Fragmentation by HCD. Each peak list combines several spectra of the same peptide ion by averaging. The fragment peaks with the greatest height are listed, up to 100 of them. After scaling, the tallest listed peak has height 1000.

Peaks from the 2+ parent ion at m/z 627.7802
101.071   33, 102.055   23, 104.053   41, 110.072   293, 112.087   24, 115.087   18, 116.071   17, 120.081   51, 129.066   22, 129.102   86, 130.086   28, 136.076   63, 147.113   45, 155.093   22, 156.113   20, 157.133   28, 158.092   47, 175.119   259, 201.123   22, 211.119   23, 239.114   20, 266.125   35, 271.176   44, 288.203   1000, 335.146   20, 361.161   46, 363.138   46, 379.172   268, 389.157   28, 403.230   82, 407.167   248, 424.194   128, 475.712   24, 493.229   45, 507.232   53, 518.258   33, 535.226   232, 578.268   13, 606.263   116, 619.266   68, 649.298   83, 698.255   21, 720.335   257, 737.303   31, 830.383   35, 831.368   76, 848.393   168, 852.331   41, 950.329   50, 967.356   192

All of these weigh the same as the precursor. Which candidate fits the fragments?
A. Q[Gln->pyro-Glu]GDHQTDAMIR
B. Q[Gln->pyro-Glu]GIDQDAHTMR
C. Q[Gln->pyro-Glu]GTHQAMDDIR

Select C (Q[Gln->pyro-Glu]GTHQAMDDIR). Matching b and y ions: 3 for A, 1 for B and 14 for C.

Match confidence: very strong
Marked peaks: 101.071 immonium Q | 104.053 immonium M | 110.072 immonium H | 112.087 immonium R-NH3 | 158.092 y1-NH3 | 175.119 y1 | 211.119 internal TH-CO | 239.114 internal TH | 266.125 internal HQ | 271.176 y2-NH3 | 288.203 y2 | 379.172 a4 | 389.157 b4-H2O | 403.230 y3 | 407.167 b4 | 424.194 internal GTHQ | 493.229 y8 2+ | 507.232 a5 | 518.258 y4 | 535.226 b5 | 578.268 a6 | 606.263 b6 | 619.266 prec-NH3 2+ | 649.298 y5 | 720.335 y6 | 737.303 b7 | 830.383 y7-H2O | 831.368 y7-NH3 | 848.393 y7 | 852.331 b8 | 950.329 b9-NH3 | 967.356 b9